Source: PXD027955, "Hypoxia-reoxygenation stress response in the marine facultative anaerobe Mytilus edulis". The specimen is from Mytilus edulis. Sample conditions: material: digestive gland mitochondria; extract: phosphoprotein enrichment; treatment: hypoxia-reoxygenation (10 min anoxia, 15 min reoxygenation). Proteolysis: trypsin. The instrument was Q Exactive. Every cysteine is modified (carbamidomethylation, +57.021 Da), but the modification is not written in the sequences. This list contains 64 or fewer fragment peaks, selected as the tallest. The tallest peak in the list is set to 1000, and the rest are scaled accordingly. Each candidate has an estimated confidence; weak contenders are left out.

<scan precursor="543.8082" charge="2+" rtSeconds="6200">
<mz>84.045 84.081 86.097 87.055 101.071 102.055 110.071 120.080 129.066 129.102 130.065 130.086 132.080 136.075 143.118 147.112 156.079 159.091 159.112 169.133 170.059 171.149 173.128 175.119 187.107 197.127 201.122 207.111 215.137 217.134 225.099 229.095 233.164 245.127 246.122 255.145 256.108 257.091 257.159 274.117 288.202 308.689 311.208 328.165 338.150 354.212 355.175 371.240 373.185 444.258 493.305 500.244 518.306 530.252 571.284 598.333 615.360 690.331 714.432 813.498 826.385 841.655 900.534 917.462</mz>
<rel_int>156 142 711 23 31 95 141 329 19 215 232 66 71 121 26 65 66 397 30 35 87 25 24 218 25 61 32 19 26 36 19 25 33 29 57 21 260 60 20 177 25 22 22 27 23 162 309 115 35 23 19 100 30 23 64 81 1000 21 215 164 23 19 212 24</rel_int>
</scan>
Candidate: WSVVPFPVR, 0.99
Theoretical neutral mass: 1085.6022 Da | Mass error: -0.3 ppm | Protein's organism: Mytilus edulis | Measured neutral mass: 1085.602 Da
Fragment assignments:
immonium F: 120.080
immonium W: 159.091
internal-SV-CO: 159.112
internal-VP-CO: 169.133
y1: 175.119
internal-SV: 187.107
internal-VP: 197.127
internal-PF-CO: 217.134
internal-PF: 245.127
a2: 246.122
b2-H2O: 256.108
y2-NH3: 257.159
b2: 274.117
y3-NH3: 354.212
b3-H2O: 355.175
y3: 371.240
b3: 373.185
y4: 518.306
y5-NH3: 598.333
y5: 615.360
y6: 714.432
y7: 813.498
y8: 900.534